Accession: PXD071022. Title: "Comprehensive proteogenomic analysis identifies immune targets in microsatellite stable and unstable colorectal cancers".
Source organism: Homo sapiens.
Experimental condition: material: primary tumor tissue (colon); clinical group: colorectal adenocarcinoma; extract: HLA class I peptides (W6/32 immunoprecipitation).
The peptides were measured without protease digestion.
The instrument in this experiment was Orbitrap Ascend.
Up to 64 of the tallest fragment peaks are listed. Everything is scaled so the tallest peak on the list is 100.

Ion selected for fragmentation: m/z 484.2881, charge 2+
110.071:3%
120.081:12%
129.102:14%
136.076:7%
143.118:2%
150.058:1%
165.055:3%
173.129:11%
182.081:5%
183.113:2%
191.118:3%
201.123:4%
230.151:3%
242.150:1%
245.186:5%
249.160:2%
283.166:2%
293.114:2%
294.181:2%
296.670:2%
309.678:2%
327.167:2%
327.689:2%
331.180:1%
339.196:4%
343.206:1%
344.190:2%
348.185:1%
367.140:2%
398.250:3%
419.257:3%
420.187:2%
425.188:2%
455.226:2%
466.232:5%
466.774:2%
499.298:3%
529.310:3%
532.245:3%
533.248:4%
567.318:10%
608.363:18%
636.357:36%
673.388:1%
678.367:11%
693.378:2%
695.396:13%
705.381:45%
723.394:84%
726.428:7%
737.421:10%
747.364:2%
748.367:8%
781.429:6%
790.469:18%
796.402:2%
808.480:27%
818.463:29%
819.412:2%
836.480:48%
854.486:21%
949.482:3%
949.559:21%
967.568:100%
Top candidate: LQRTHSLL
Probability correct: 99%
PTMs: none; Elemental formula: C42H74N14O12; Calculated monoisotopic mass: 966.5611 Da; Precursor error: +0.6 ppm; Bond coverage: 7 of 7; Order not shown by the fragments: none
Assignments: 967.568 (parent) | 723.394 (b6) | 836.480 (b7) | 705.381 (b6-H2O) | 636.357 (b5) | 818.463 (b7-H2O) | 808.480 (a7) | 854.486 (y7) | 608.363 (a5) | 695.396 (a6) | 173.129 (internal SL-CO) | 726.428 (y6) | 245.186 (y2) | 201.123 (internal SL) | 110.071 (immonium H) | 398.250 (b3) | 499.298 (b4) | 183.113 (internal SL-H2O) | 309.678 (b5-H2O++) | 242.150 (b2)